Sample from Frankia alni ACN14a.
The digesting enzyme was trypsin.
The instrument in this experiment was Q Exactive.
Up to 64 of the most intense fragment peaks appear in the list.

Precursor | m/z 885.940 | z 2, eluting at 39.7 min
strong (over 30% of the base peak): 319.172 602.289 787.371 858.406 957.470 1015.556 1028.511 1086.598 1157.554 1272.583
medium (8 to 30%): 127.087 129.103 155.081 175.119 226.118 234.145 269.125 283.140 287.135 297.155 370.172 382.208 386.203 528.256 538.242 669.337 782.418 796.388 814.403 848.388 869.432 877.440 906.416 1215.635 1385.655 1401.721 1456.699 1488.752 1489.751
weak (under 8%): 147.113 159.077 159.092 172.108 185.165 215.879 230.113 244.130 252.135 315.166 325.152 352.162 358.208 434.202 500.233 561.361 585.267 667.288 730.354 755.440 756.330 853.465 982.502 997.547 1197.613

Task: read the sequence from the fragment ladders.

The precursor ion at m/z 885.940 carries charge 2+, so its neutral mass is 1769.865 Da.

y ions read from the C-terminal end; the starting point is water plus a proton (19.018):
y1 175.119: +156.101 = R
y3 319.172: +144.053 = a gap (could be G + S, in either order)
y4 434.202: +115.030 = D
y6 602.289: +168.087 = a gap (could be A + P, in either order)
y7 730.354: +128.065 = Q
y8 787.371: +57.017 = G
y9 858.406: +71.035 = A
y10 957.470: +99.064 = V
y11 1028.511: +71.041 = A
y12 1157.554: +129.043 = E
y13 1272.583: +115.029 = D
y14 1385.655: +113.072 = L/I
y15 1456.699: +71.044 = A
Subtract the last y ion from the whole peptide (MH+): 314.17 = a gap (could be K + W, in either order)

b series read N-terminus first; origin at a proton (1.007):
b? 244.130: +243.123 = a gap (could be D + K, or R + S, in either order)
b? 315.166: +71.036 = A
b? 386.203: +71.037 = A
b? 814.403: +428.200 = a gap that this step does not resolve

What the steps support is <gap 243.123>AALDEAVAGQ<gap 168.087>D<gap 144.053>R; they leave the rest open. Any L could be I.

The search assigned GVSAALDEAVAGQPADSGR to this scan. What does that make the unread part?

243.123 = GVS (calculated 243.122)
168.087 = PA (calculated 168.090)
144.053 = SG (calculated 144.053)
Calculated mass 1769.854 Da; observed 1769.865 Da.

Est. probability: 90%
Identified fragments:
858.406: y9
602.289: y6
787.371: y8
1272.583: y13
319.172: y3
957.470: y10
1028.511: y11
1157.554: y12
1385.655: y14
226.118: b3-H2O
175.119: y1
129.103: a2
283.140: internal-GQP
386.203: b5
1456.699: y15
297.155: b4-H2O
814.403: b9
796.388: b9-H2O
230.113: internal-SAA
159.077: internal-SA
315.166: b4
358.208: a5
585.267: y6-NH3
434.202: y4
730.354: y7
244.130: b3